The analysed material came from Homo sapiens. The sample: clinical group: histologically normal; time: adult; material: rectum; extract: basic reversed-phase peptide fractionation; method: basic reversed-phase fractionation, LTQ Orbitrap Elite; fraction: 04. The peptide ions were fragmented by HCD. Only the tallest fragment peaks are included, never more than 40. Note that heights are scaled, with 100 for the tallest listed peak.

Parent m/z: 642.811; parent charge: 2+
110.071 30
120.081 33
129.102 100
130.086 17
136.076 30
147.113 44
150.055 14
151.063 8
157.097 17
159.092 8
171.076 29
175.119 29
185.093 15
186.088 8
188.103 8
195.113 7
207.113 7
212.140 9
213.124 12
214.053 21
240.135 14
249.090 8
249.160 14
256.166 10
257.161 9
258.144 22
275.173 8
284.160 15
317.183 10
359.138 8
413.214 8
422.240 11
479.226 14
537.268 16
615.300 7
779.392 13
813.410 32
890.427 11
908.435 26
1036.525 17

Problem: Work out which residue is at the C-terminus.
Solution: K (lysine).

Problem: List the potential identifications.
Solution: TM[Oxidation]KEELDFQK - firm

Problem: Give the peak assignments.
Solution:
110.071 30 ?
120.081 33 Imm-F
129.102 100 y1-H2O
130.086 17 y1-NH3
136.076 30 ?
147.113 44 y1
150.055 14 ?
151.063 8 ?
157.097 17 ?
159.092 8 ?
171.076 29 ?
175.119 29 ?
185.093 15 b2-CH4SO
186.088 8 ?
188.103 8 ?
195.113 7 ?
207.113 7 ?
212.140 9 ?
213.124 12 ?
214.053 21 ?
240.135 14 ?
249.090 8 b2
249.160 14 ?
256.166 10 ?
257.161 9 y2-H2O
258.144 22 y2-NH3
275.173 8 y2
284.160 15 ?
317.183 10 ?
359.138 8 ?
413.214 8 ?
422.240 11 y3
479.226 14 ?
537.268 16 y4
615.300 7 ?
779.392 13 y6
813.410 32 ?
890.427 11 y7-H2O
908.435 26 y7
1036.525 17 y8

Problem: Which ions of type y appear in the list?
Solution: y1, y2, y3, y4, y6, y7 and y8.

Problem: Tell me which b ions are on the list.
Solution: b2.

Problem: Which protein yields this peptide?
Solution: Prelamin-A/C (LMNA, P02545), residues 199 to 208.